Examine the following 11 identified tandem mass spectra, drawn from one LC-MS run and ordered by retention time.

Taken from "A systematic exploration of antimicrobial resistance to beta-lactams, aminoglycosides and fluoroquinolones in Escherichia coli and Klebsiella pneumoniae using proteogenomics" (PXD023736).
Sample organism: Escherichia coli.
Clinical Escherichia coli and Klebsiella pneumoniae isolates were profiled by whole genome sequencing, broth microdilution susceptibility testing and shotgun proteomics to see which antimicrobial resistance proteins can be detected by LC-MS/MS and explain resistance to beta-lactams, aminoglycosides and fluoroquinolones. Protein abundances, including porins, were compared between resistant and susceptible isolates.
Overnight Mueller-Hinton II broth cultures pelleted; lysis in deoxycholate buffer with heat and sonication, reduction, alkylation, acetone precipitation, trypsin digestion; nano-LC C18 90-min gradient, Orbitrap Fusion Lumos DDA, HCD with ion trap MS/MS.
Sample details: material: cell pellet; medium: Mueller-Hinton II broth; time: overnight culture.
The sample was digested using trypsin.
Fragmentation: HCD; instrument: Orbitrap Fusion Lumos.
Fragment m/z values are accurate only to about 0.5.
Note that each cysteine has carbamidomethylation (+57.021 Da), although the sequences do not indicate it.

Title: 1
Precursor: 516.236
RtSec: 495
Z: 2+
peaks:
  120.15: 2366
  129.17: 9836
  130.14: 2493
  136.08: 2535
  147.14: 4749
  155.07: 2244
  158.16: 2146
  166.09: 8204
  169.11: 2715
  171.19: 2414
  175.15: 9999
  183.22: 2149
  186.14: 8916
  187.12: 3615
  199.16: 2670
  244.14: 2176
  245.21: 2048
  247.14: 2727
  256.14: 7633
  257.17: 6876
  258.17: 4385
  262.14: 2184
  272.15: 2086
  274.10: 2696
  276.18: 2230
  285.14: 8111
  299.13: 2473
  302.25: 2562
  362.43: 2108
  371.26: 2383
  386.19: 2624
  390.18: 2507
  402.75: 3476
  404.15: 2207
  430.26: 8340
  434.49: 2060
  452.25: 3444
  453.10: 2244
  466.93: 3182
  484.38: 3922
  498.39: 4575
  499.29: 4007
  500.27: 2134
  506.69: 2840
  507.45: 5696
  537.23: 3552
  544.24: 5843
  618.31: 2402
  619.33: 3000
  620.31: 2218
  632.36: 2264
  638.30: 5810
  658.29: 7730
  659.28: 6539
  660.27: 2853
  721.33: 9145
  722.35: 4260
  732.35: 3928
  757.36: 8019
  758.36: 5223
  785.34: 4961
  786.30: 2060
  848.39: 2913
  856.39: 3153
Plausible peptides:
1. VM(+15.99)M(+15.99)TFQSR	very likely, 90%
PTMs: oxidation on M2 and oxidation on M3; Intensity explained: 19%; Organism: Escherichia coli
Ion assignments:
120.15	Imm-F
158.16	y1-NH3
175.15	y1
244.14	y2-H2O
247.14	b2
262.14	y2
390.18	y3
466.93	y7^2
507.45	prec-H2O^2
537.23	y4
638.30	y5
785.34	y6
786.30	y6 iso1

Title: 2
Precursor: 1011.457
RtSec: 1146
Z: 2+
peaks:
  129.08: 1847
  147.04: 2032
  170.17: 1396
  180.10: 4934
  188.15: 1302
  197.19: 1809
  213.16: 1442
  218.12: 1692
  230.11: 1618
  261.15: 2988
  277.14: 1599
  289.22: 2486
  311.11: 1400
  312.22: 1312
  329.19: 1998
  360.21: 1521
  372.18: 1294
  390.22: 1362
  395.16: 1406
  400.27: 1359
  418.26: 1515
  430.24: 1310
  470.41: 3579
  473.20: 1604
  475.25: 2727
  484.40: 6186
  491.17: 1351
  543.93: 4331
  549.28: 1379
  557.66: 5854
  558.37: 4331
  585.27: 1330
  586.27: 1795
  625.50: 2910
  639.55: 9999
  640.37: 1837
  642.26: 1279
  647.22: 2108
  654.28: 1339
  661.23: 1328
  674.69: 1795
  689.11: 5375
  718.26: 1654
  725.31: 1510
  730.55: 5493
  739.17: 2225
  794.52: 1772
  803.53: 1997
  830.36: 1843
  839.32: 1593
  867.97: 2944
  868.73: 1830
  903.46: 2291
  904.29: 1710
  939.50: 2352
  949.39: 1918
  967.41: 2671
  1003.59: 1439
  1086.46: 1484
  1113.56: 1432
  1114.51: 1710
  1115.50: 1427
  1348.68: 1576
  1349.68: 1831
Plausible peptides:
1. LM(+15.99)ETLNQCINAGHEM(+15.99)TK	very likely, 90%
PTMs: oxidation on M2 and oxidation on M15; Intensity explained: 15%; Organism: Escherichia coli
Ion assignments:
129.08	y1-H2O
147.04	y1
230.11	y2-H2O
261.15	b2
372.18	b3-H2O
390.22	b3
395.16	y3
473.20	b4-H2O
491.17	b4
586.27	b5-H2O
661.23	y5
718.26	y6 or b6
903.46	y8

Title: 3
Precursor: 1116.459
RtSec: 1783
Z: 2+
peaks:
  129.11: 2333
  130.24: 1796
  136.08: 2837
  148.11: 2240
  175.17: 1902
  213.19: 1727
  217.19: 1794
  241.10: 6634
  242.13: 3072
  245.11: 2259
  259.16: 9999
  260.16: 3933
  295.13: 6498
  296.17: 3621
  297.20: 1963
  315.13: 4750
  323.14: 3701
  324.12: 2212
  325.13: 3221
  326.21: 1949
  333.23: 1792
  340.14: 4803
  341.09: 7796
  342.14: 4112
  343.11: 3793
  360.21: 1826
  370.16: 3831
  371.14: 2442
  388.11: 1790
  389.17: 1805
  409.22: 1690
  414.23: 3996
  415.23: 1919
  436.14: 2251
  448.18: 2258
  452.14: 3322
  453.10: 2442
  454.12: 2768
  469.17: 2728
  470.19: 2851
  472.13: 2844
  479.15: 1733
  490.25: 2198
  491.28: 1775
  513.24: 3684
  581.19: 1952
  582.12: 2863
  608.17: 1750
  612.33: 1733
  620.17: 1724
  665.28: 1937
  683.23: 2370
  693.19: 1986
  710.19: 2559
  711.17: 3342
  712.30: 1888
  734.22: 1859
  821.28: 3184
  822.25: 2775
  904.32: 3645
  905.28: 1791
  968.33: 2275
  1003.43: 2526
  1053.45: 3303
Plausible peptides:
1. SGTDEYPGCVVVM(+15.99)SNGDDGEK	very likely, 90%
PTMs: oxidation on M13; Intensity explained: 13%
Ion assignments:
129.11	y1-H2O
136.08	Imm-Y
333.23	y3
448.18	y4
472.13	b5-H2O
490.25	b5
620.17	y6
734.22	y7
821.28	y8
968.33	y9

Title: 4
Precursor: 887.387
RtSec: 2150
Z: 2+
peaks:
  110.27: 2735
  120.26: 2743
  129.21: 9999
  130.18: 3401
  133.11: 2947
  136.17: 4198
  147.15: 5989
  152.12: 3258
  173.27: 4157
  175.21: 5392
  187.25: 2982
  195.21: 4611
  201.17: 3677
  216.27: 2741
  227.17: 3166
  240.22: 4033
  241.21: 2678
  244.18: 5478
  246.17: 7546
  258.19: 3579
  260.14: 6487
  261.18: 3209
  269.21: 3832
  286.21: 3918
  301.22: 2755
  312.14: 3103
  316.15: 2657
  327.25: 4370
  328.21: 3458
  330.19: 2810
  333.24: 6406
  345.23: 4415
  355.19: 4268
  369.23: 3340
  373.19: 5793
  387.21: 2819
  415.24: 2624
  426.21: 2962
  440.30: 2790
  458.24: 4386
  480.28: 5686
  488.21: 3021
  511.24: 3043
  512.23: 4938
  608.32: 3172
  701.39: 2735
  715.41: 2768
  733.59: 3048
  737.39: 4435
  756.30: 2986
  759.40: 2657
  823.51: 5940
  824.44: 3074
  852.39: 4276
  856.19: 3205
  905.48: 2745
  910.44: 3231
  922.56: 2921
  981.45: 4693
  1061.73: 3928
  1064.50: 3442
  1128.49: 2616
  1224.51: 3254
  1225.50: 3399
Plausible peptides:
1. LSDGLCM(+15.99)EDEQFSVK	near certain, 99%
PTMs: oxidation on M7; Intensity explained: 30%; Organism: Escherichia coli
Ion assignments:
120.26	Imm-F
147.15	y1
173.27	a2
201.17	b2
246.17	y2
316.15	b3
333.24	y3
355.19	b4-H2O
373.19	b4
480.28	y4
608.32	y5
701.39	y11^2
737.39	y6
852.39	y7
922.56	b8
981.45	y8
1128.49	y9

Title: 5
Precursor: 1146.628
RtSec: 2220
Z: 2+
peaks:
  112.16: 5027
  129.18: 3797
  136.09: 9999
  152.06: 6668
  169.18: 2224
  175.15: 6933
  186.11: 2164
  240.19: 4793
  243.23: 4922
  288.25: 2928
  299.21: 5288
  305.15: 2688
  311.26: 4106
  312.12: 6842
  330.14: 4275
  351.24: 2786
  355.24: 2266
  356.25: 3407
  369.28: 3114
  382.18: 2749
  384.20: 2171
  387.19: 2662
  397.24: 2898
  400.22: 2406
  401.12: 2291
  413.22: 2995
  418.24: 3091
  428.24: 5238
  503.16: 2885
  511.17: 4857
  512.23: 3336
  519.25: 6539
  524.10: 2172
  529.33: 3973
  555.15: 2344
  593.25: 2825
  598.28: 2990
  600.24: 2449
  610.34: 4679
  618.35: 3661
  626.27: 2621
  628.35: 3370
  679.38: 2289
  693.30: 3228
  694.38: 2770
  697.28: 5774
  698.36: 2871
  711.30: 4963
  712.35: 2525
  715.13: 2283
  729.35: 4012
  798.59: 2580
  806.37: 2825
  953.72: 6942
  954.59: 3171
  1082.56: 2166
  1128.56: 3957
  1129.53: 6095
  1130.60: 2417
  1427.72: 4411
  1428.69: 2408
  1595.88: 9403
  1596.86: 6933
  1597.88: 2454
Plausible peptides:
1. KEEPAAAPAPTKEEVLLTEIR	very likely, 90%
PTMs: none; Intensity explained: 31%; Organism: Escherichia coli
Ion assignments:
175.15	y1
240.19	b2-H2O
288.25	y2
369.28	b3-H2O
387.19	b3
400.22	y3-NH3
555.15	b5
598.28	a6
626.27	b6
679.38	b7-H2O
697.28	b7
698.36	b7 iso1
798.59	y14^2
953.72	y18^2
1082.56	y20^2
1427.72	y12
1428.69	y12 iso1
1595.88	y14
1596.86	y14 iso1

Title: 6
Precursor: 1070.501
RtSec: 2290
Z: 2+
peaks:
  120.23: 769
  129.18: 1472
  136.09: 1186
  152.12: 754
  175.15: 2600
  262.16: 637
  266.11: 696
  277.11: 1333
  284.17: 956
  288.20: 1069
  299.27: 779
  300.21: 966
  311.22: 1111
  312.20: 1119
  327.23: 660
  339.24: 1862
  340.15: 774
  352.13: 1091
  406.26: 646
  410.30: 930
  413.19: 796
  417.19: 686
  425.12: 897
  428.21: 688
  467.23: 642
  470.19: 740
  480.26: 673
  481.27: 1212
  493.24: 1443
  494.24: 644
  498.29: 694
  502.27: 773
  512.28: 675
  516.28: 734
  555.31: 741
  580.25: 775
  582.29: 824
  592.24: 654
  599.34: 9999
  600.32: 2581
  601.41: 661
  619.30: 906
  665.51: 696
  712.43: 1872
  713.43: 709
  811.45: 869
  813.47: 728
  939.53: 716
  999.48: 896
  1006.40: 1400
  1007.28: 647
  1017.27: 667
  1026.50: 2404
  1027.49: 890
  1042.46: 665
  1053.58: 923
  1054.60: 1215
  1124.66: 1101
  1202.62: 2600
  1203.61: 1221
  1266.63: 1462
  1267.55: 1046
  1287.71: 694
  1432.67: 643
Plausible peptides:
1. M(+15.99)NYHQYYPVDIVNGPGTR	very likely, 90%
PTMs: oxidation on M1; Intensity explained: 16%; Organism: Escherichia coli
Ion assignments:
120.23	a1
136.09	Imm-Y
175.15	y1
262.16	b2
413.19	y4-NH3
425.12	b3
470.19	y5-NH3
813.47	y8
999.48	b7-NH3
1124.66	y11
1287.71	y12
1432.67	y13-H2O

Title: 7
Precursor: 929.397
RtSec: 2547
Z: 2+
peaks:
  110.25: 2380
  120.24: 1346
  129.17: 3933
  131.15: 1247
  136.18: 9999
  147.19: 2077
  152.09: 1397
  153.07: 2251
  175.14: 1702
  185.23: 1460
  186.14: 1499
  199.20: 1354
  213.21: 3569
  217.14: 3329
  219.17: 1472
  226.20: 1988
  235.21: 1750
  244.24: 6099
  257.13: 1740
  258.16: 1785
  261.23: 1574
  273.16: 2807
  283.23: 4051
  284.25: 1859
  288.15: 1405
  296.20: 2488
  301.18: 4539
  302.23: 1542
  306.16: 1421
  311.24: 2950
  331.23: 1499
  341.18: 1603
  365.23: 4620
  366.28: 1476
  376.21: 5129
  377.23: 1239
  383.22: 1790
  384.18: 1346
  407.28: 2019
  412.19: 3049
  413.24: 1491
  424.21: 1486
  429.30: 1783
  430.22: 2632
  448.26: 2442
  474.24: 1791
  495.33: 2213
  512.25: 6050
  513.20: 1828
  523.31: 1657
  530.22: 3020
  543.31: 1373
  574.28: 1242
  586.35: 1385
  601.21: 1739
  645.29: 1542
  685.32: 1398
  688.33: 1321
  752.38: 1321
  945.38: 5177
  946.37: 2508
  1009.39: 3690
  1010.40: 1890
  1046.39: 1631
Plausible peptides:
1. (-17.03)-QLASM(+15.99)AFTPCGSQDM(+15.99)AK	near certain, 99%
PTMs: cyclisation to pyroglutamate on the N-terminus, oxidation on M5 and oxidation on M15; Intensity explained: 22%; Organism: Escherichia coli
Ion assignments:
120.24	Imm-F
129.17	y1-H2O
147.19	y1
296.20	b3
365.23	y3
383.22	b4
512.25	b5-H2O
530.22	b5
601.21	b6
752.38	y7
1009.39	y9
1010.40	y9 iso1

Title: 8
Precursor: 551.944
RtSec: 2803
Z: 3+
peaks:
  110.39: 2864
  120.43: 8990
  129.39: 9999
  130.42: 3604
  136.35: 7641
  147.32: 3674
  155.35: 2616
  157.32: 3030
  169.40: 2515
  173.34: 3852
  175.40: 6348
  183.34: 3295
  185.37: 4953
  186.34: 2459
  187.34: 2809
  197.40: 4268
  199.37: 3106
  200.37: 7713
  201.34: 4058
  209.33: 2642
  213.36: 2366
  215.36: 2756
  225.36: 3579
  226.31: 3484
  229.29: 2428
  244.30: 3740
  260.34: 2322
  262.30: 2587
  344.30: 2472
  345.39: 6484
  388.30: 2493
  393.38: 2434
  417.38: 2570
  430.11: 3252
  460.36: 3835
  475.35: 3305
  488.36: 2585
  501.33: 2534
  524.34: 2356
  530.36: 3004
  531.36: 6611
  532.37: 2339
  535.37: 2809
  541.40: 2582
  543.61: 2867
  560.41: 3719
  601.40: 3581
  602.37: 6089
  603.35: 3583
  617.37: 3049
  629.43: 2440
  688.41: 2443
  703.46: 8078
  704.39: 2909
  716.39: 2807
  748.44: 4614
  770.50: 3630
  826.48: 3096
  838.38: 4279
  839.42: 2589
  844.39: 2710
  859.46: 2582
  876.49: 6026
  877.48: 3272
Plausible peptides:
1. KDFNFGEITAADIGR	near certain, 99%
PTMs: none; Intensity explained: 23%; Organism: Escherichia coli
Ion assignments:
175.40	y1
244.30	b2
345.39	y3
460.36	y4
488.36	b4-NH3
531.36	y5
532.37	y5 iso1
602.37	y6
703.46	y7
704.39	y7 iso1
838.38	b7
839.42	b7 iso1

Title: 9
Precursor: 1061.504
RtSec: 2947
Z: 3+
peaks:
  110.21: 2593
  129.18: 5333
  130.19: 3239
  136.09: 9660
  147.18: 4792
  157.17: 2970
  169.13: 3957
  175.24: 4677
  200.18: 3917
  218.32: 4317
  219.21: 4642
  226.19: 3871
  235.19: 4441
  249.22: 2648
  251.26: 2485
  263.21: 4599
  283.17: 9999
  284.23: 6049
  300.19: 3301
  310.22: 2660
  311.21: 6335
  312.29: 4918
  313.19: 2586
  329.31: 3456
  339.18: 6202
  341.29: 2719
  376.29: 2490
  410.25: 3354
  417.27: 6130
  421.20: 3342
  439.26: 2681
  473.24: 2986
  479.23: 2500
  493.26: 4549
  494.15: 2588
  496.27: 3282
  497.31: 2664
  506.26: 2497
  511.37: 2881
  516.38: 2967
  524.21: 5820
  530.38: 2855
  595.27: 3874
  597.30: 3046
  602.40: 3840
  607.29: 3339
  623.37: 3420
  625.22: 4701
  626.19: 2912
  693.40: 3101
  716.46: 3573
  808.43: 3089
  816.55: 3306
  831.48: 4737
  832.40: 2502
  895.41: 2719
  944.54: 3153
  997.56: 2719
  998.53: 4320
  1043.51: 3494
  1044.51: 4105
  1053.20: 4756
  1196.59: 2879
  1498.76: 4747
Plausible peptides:
1. M(+15.99)YPVDLHM(+15.99)HTVASTHAYSTLSDYIAQAK	very likely, 90%
PTMs: oxidation on M1 and oxidation on M8; Intensity explained: 28%; Organism: Escherichia coli
Ion assignments:
110.21	Imm-H
129.18	y1-H2O
136.09	Imm-Y
147.18	y1
200.18	y2-H2O
218.32	y2
283.17	a2
311.21	b2
417.27	y4
479.23	a4
530.38	y5
693.40	y6
808.43	y7 or b14^2
895.41	y8
1196.59	y11

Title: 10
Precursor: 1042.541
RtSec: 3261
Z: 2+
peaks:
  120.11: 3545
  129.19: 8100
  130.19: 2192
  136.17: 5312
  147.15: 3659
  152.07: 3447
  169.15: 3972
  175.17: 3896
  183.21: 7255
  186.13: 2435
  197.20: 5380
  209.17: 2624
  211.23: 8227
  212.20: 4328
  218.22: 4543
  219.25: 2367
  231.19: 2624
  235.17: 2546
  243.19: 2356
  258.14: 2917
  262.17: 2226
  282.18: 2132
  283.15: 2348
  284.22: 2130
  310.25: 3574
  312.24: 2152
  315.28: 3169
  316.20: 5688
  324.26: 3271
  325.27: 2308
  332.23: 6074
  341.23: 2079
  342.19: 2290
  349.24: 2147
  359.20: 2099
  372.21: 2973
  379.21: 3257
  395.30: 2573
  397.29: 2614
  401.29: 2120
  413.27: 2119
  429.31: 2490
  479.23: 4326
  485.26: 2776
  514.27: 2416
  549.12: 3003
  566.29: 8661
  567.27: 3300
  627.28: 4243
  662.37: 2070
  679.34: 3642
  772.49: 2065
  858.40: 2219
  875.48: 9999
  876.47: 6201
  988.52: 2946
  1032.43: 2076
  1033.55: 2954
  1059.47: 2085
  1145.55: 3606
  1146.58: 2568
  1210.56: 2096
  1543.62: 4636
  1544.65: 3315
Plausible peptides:
1. KM(+15.99)FSNTEELLPVISFNAK	very likely, 90%
PTMs: oxidation on M2; Intensity explained: 35%; Organism: Escherichia coli
Ion assignments:
120.11	Imm-F
129.19	y1-H2O
147.15	y1
218.22	y2
258.14	b2-H2O
332.23	y3
395.30	a3
479.23	y4
566.29	y5
567.27	y5 iso1
662.37	y6-NH3
679.34	y6
858.40	y8-NH3
875.48	y8
876.47	y8 iso1
988.52	y9
1033.55	prec-H2O^2

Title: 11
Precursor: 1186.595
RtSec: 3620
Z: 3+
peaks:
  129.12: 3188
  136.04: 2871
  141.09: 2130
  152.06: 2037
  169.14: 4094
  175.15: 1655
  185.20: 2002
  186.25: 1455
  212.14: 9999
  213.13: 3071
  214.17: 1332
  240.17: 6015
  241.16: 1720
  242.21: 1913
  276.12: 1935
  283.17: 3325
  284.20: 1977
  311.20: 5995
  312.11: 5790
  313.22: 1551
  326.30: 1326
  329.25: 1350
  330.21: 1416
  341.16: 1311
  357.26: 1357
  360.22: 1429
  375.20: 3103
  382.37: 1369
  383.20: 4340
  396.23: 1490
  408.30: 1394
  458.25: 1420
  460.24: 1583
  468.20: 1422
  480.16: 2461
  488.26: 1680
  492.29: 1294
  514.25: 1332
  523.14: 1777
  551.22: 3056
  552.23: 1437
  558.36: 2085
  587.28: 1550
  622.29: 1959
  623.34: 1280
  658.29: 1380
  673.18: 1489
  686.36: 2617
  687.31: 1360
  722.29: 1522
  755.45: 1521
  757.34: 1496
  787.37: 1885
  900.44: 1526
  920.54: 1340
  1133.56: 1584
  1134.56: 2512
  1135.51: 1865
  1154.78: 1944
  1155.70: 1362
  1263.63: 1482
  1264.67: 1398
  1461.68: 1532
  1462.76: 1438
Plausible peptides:
1. (-17.03)-QEAAPAAAPAPAAGVKEVNVPDIGGDEVEVTEVM(+15.99)VK	very likely, 90%
PTMs: cyclisation to pyroglutamate on the N-terminus and oxidation on M34; Intensity explained: 23%; Organism: Escherichia coli
Ion assignments:
129.12	y1-H2O
311.20	y5^2
375.20	y3-H2O
383.20	b4
480.16	b5
492.29	y4
551.22	b6
552.23	b6 iso1
622.29	b7
722.29	y6
757.34	b17^2
1133.56	b25^2